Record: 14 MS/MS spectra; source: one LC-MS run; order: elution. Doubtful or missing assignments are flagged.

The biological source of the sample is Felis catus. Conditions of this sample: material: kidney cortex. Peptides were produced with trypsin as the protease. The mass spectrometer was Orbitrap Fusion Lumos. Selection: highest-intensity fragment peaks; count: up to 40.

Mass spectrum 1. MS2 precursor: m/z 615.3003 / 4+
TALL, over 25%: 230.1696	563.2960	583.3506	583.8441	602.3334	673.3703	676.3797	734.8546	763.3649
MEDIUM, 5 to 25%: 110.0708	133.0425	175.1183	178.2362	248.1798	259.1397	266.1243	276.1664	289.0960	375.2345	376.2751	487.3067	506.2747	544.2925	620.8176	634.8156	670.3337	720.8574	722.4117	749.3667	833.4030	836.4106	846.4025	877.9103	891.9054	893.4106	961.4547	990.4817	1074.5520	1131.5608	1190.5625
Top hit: K(+229.16)EDAC(+57.02)QLGHAEGPC(+57.02)LGMVTR
Confidence: 90%
Lower-ranked matches: (+229.16)-KEDAC(+57.02)QLGHAEGPC(+57.02)LGMVTR (prob. 10%)
These differ only in where the modification sits.
Modified residues: a TMT 6/10/11-plex tag on K1, carbamidomethylation on C5 and carbamidomethylation on C14; Calculated mass: 2457.1766 Da; Precursor mass error: -1.8 ppm; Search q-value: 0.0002; Protein: Protein AMBP (AMBP, E1CJT2); Order taken from the database: K1-E2
Explained peaks, assuming the first: y1 at 175.1183; y2 at 276.1664; y3 at 375.2345; y4 at 506.2747; y5 at 563.2960; y6 at 676.3797; y7 at 836.4106; y9 at 990.4817; y11 at 1190.5625; y14²⁺ at 749.3667; y16²⁺ at 893.4106; b2 at 487.3067; b3 at 602.3334; b4 at 673.3703; b5 at 833.4030; b6 at 961.4547; b7 at 1074.5520; b8 at 1131.5608; b9²⁺ at 634.8156; b10²⁺ at 670.3337; b11²⁺ at 734.8546; b12²⁺ at 763.3649; b14²⁺ at 891.9054; y2-NH3 at 259.1397; internal GHA at 266.1243; internal C(+57.02)Q at 289.0960; imm(H) at 110.0708; imm(C(cam)) at 133.0425; whole tag at 230.1696

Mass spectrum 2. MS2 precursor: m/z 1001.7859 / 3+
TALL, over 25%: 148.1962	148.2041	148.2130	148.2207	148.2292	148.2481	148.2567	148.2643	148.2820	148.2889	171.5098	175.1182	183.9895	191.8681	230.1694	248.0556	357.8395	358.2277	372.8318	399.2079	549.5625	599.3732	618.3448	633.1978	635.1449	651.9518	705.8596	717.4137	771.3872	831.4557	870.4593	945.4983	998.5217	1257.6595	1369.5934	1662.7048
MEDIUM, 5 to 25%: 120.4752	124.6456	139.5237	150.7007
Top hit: (+229.16)-QPYVNNPC(+57.02)GNNN(+0.98)GGC(+57.02)EQVC(+57.02)VLSHR
Confidence: 55%
Lower-ranked matches: (+229.16)-QPYVNNPC(+57.02)GN(+0.98)NNGGC(+57.02)EQVC(+57.02)VLSHR (prob. 20%); (+229.16)-QPYVNNPC(+57.02)GNN(+0.98)NGGC(+57.02)EQVC(+57.02)VLSHR (prob. 15%)
Protein: EGF-like domain-containing protein (LRP2, A0ABI8A380)
Explained peaks, assuming the first: y1 at 175.1182; y3 at 399.2079; y6 at 771.3872; y7 at 870.4593; y8 at 998.5217; b1 at 358.2277; b3 at 618.3448; b4 at 717.4137; b5 at 831.4557; b6 at 945.4983; whole tag at 230.1694

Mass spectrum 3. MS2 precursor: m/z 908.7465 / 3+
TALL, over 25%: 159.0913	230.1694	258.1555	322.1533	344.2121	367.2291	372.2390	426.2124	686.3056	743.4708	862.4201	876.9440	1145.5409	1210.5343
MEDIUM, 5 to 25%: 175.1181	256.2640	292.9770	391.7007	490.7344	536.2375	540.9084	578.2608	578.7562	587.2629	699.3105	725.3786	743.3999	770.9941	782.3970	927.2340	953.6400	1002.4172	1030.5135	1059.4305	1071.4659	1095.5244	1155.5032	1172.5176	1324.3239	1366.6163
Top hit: (+229.16)-HTQEGC(+57.02)ETWGVN(+0.98)GETGTLVDM(+15.99)R via the M+1 peak
Confidence: 60%
Explained peaks: y1 at 175.1181; y2 at 322.1533; b1 at 367.2291; b4 at 725.3786; b5 at 782.3970; b5²⁺ at 391.7007; b7 at 1071.4659; b7²⁺ at 536.2375; b8 at 1172.5176; y2-CH4SO at 258.1555; y7-CH4SO at 743.3999; y10-CH4SO at 1030.5135; y11-CH4SO at 1145.5409; b8-NH3 at 1155.5032; b10-H2O²⁺ at 699.3105; imm(W) at 159.0913; whole tag at 230.1694

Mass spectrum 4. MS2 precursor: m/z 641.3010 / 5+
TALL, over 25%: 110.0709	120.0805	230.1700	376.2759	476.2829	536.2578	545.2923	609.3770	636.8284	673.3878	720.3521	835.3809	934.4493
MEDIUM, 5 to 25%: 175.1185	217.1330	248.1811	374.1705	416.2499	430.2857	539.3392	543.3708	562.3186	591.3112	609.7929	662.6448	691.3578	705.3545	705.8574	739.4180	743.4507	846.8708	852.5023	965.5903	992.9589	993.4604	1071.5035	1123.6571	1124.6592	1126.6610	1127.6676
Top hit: WEK(+229.16)PFEPEHTTEEDFHVDEDTTVR
Confidence: 99%
Modified residues: a TMT 6/10/11-plex tag on K3; Calculated mass: 3201.4730 Da; Precursor mass error: -1.4 ppm; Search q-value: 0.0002; Protein: Serpin domain-containing protein (SERPINA4, A0ABI7Y024); Order taken from the database: W1-K3, P4-E8, T11-D14, T21-V23
Explained peaks: y1 at 175.1185; y4 at 476.2829; y5 at 591.3112; y6 at 720.3521; y7 at 835.3809; y8 at 934.4493; y9 at 1071.5035; y9²⁺ at 536.2578; y10²⁺ at 609.7929; y14²⁺ at 846.8708; b3 at 673.3878; b8²⁺ at 636.8284; b9²⁺ at 705.3545; b14²⁺ at 992.9589; internal PFE at 374.1705; imm(H) at 110.0709; imm(F) at 120.0805; whole tag at 230.1700; b9²⁺ iso1 at 705.8574; b14²⁺ iso1 at 993.4604

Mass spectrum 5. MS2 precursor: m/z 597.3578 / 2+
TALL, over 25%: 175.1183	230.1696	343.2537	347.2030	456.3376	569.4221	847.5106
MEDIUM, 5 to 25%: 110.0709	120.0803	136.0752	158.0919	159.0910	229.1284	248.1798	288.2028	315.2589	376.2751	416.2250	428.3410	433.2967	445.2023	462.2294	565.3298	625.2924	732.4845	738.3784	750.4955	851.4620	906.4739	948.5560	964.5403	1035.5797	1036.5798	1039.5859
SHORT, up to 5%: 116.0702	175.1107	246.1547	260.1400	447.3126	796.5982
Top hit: (+229.16)-LLIYN(+0.98)TAR
Confidence: 99%
Modified residues: a TMT 6/10/11-plex tag on the N-terminus and deamidation on N5; Calculated mass: 1192.7019 Da; Precursor mass error: -0.7 ppm; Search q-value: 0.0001; Protein: Short/branched chain specific acyl-CoA dehydrogenase, mitochondrial (ACADSB, A0ABI7X857); Order taken from the database: none
Explained peaks: y1 at 175.1183; y2 at 246.1547; y3 at 347.2030; y4 at 462.2294; y5 at 625.2924; y6 at 738.3784; y7 at 851.4620; b1 at 343.2537; b2 at 456.3376; b3 at 569.4221; b4 at 732.4845; b5 at 847.5106; b6 at 948.5560; y1-NH3 at 158.0919; y2-NH3 at 229.1284; y4-NH3 at 445.2023; a1 at 315.2589; a2 at 428.3410; imm(Y) at 136.0752; whole tag at 230.1696

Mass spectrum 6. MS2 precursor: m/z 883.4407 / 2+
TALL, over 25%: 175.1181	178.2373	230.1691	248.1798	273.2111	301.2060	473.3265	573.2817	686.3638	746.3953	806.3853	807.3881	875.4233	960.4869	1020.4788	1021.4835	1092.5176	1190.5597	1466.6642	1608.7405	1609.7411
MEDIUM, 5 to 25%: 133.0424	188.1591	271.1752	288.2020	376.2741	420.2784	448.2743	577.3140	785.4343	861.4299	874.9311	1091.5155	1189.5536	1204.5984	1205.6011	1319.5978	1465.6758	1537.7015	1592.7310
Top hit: (+229.16)-AFQ(+0.98)NDVDALC(+57.02)NLR
Confidence: 98%
Modified residues: a TMT 6/10/11-plex tag on the N-terminus, deamidation on Q3 and carbamidomethylation on C10; Calculated mass: 1764.8668 Da; Precursor mass error: +0.0 ppm; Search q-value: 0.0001; Protein: Propionyl-CoA carboxylase beta chain, mitochondrial (PCCB, A0ABI7ZH36); Order taken from the database: N4-D5, V6-D7, C10-N11
Explained peaks: y1 at 175.1181; y2 at 288.2020; y6 at 746.3953; y8 at 960.4869; y10 at 1189.5536; y12 at 1465.6758; b1 at 301.2060; b2 at 448.2743; b3 at 577.3140; b5 at 806.3853; b7 at 1020.4788; b8 at 1091.5155; b9 at 1204.5984; y2-NH3 at 271.1752; a1 at 273.2111; a2 at 420.2784; precursor-NH3²⁺ at 874.9311; imm(C(cam)) at 133.0424; whole tag at 230.1691; b7 iso1 at 1021.4835; b9 iso1 at 1205.6011

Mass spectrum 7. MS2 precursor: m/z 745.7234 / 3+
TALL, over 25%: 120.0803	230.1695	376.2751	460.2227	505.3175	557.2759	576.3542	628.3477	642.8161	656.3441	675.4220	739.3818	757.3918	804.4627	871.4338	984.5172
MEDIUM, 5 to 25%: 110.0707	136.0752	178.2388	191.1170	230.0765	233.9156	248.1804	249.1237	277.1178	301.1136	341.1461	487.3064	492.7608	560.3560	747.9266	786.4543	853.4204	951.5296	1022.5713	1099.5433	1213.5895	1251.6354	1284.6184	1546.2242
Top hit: (+229.16)-DDPVTNLN(+0.98)NAFEVAEK(+229.16)
Confidence: 90%
Lower-ranked matches: (+229.16)-DDPVTNLNN(+0.98)AFEVAEK(+229.16) (prob. 10%)
These differ only in where the modification sits.
Modified residues: a TMT 6/10/11-plex tag on the N-terminus, deamidation on N8 and a TMT 6/10/11-plex tag on K16; Calculated mass: 2234.1472 Da; Precursor mass error: +0.5 ppm; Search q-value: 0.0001; Protein: Actinin alpha 4 (ACTN4, A0ABI8AA22); Order taken from the database: D1-D2
Explained peaks, assuming the first: y1 at 376.2751; y2 at 505.3175; y3 at 576.3542; y4 at 675.4220; y5 at 804.4627; y6 at 951.5296; y7 at 1022.5713; y9 at 1251.6354; b2 at 460.2227; b3 at 557.2759; b4 at 656.3441; b5 at 757.3918; b6 at 871.4338; b7 at 984.5172; b8 at 1099.5433; b9 at 1213.5895; b10 at 1284.6184; y2-H2O at 487.3064; y5-H2O at 786.4543; b5-H2O at 739.3818; b6-H2O at 853.4204; a4 at 628.3477; internal N(+0.98)N at 230.0765; internal FE-CO at 249.1237; internal FE at 277.1178; internal N(+0.98)NA at 301.1136; imm(F) at 120.0803; whole tag at 230.1695

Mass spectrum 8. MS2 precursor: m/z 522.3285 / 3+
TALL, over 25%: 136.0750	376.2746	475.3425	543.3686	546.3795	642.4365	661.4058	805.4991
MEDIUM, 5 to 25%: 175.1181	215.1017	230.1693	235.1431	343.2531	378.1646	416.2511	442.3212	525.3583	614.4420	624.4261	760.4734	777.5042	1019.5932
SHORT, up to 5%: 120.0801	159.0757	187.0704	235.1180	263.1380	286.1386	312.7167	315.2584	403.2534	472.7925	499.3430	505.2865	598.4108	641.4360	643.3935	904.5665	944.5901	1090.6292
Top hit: (+229.16)-LVTVYVDAVK(+229.16)
Confidence: 99%
Modified residues: a TMT 6/10/11-plex tag on the N-terminus and a TMT 6/10/11-plex tag on K10; Calculated mass: 1563.9642 Da; Precursor mass error: -0.3 ppm; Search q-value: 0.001; Protein: Apolipoprotein A-I (APOA1, A0ABI7YH13); Order taken from the database: none
Explained peaks: y1 at 376.2746; y2 at 475.3425; y3 at 546.3795; y4 at 661.4058; y5 at 760.4734; b1 at 343.2531; b2 at 442.3212; b3 at 543.3686; b4 at 642.4365; b5 at 805.4991; b6 at 904.5665; b7 at 1019.5932; b8 at 1090.6292; y4-H2O at 643.3935; b3-H2O at 525.3583; b4-H2O at 624.4261; a1 at 315.2584; a4 at 614.4420; a5 at 777.5042; internal DA-CO at 159.0757; internal DA at 187.0704; internal VD at 215.1017; internal VY-CO at 235.1431; internal VY at 263.1380; internal VDA at 286.1386; internal YVD at 378.1646; imm(Y) at 136.0750; whole tag at 230.1693

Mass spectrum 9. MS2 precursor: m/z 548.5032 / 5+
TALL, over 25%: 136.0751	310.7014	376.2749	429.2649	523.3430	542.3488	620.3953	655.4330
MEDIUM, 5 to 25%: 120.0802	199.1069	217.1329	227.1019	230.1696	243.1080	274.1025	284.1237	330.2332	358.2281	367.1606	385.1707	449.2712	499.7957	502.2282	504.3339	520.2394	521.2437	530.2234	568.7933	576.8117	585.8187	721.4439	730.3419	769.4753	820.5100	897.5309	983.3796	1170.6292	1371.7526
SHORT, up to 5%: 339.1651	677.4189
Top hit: (+229.16)-QALLNQTGDVTPEGTYVTPFK(+229.16) via the M+1 peak
Confidence: 99%
Modified residues: a TMT 6/10/11-plex tag on the N-terminus and a TMT 6/10/11-plex tag on K21; Calculated mass: 2736.4740 Da; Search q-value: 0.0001; Protein: Acyl-coenzyme A oxidase (ACOX3, A0ABI7Z2U2); Order taken from the database: T7-D9, V10-Y16
Explained peaks: y1 at 376.2749; y2 at 523.3430; y3 at 620.3953; y3²⁺ at 310.7014; y4 at 721.4439; y5 at 820.5100; b1 at 358.2281; b2 at 429.2649; b3 at 542.3488; b4 at 655.4330; b5 at 769.4753; b6 at 897.5309; b9 at 1170.6292; a1 at 330.2332; internal TP at 199.1069; internal PE at 227.1019; internal NQ at 243.1080; internal TGD at 274.1025; internal PEG at 284.1237; internal TPEG at 385.1707; imm(F) at 120.0802; imm(Y) at 136.0751; whole tag at 230.1696

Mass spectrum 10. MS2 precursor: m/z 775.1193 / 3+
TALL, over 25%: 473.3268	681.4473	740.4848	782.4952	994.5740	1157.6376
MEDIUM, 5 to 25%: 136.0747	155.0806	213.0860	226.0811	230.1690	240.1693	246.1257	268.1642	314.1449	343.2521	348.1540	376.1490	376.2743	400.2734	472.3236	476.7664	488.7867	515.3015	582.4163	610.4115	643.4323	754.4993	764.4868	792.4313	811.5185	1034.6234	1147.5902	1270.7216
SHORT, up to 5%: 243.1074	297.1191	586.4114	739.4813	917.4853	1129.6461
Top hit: (+229.16)-VQGILAM(+15.99)SRSLGDYPLK(+229.16) via the M+1 peak
Confidence: 35%
Explained peaks: y1 at 376.2743; y3 at 586.4114; b5 at 740.4848; b6 at 811.5185; b15²⁺ at 917.4853; b10-H2O at 1270.7216; internal DYP at 376.1490; imm(Y) at 136.0747; whole tag at 230.1690

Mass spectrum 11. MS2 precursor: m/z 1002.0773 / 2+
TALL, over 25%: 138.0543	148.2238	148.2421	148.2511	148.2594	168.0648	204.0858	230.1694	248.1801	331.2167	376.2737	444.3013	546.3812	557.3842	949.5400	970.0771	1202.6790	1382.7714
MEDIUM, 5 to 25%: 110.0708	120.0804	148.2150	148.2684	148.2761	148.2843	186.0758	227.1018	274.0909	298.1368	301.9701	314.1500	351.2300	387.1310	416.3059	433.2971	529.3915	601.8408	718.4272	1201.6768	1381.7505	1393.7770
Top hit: (+229.16)-TLLPM(+15.99)PGVMVGDIGK(+229.16) via the M+1 peak
Confidence: 95%
Modified residues: a TMT 6/10/11-plex tag on the N-terminus, oxidation on M5 and a TMT 6/10/11-plex tag on K15; Calculated mass: 2001.1408 Da; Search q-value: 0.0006; Protein: Acyl-coenzyme A oxidase (ACOX3, A0ABI7Z2U2); Order taken from the database: P4-M5, P6-V10, G11-D12
Explained peaks: y1 at 376.2737; y2 at 433.2971; y3 at 546.3812; y5 at 718.4272; y10 at 1201.6768; b1 at 331.2167; b2 at 444.3013; b3 at 557.3842; a2 at 416.3059; a3 at 529.3915; whole tag at 230.1694; y10 iso1 at 1202.6790

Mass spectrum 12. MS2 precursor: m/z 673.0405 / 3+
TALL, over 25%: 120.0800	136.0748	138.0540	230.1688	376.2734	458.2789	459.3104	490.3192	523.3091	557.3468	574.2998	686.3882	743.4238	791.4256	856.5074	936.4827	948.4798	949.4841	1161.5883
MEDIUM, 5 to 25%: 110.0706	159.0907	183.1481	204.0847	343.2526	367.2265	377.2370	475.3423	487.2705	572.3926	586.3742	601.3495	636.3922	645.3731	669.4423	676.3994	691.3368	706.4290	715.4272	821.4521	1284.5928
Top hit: (+229.16)-IVDWLPQN(+0.98)DLLAHPR
Confidence: 98%
Modified residues: a TMT 6/10/11-plex tag on the N-terminus and deamidation on N8; Calculated mass: 2016.0996 Da; Precursor mass error: +0.1 ppm; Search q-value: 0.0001; Protein: glucuronosyltransferase (UGT3A2, A0ABI7Y1P7); Order taken from the database: V2-D3, P6-Q7, L10-R15
Explained peaks: y6 at 706.4290; y7 at 821.4521; y8 at 936.4827; y10 at 1161.5883; b1 at 343.2526; b3 at 557.3468; b4 at 743.4238; b5 at 856.5074; a4 at 715.4272; imm(H) at 110.0706; imm(W) at 159.0907; whole tag at 230.1688

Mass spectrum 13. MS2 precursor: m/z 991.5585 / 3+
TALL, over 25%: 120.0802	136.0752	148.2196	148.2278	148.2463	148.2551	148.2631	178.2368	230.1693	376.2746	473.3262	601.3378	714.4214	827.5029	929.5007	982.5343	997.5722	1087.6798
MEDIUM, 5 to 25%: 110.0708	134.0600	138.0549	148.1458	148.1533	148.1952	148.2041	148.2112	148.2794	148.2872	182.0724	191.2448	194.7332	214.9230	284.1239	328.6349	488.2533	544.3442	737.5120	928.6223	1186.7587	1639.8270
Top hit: (+229.16)-EELLISTVGPEEC(+57.02)VVPFLTRPK(+229.16) via the M+1 peak
Confidence: 90%
Modified residues: a TMT 6/10/11-plex tag on the N-terminus, carbamidomethylation on C13 and a TMT 6/10/11-plex tag on K22; Calculated mass: 2970.6506 Da; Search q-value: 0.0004; Protein: Methionine--tRNA ligase, cytoplasmic (MARS1, A0ABI7YV69); Order taken from the database: E1-E2, S6-V8, G9-V14, P16-R20
Explained peaks: y1 at 376.2746; y2 at 473.3262; y7 at 1087.6798; y7²⁺ at 544.3442; y8 at 1186.7587; y14²⁺ at 929.5007; b2 at 488.2533; b3 at 601.3378; b4 at 714.4214; b5 at 827.5029; b7-H2O at 997.5722; internal GPE at 284.1239; imm(F) at 120.0802; whole tag at 230.1693

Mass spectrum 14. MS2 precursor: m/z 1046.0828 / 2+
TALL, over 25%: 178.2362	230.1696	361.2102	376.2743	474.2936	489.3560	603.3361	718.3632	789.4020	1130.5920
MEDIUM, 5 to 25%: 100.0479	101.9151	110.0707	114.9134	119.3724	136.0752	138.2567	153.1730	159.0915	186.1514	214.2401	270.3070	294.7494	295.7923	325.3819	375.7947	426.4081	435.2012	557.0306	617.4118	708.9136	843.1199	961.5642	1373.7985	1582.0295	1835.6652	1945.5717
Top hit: (+229.16)-MIEN(+0.98)AILDLC(+57.02)AQLK(+229.16)
Confidence: 99%
Modified residues: a TMT 6/10/11-plex tag on the N-terminus, deamidation on N4, carbamidomethylation on C10 and a TMT 6/10/11-plex tag on K14; Calculated mass: 2090.1521 Da; Precursor mass error: -0.5 ppm; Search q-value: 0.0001; Protein: Acyl-coenzyme A oxidase (ACOX3, A0ABI7Z2U2); Order taken from the database: I6-D8, L9-A11
Explained peaks: y1 at 376.2743; y2 at 489.3560; y3 at 617.4118; y6 at 961.5642; y10 at 1373.7985; b1 at 361.2102; b2 at 474.2936; b3 at 603.3361; b4 at 718.3632; b5 at 789.4020; b8 at 1130.5920; whole tag at 230.1696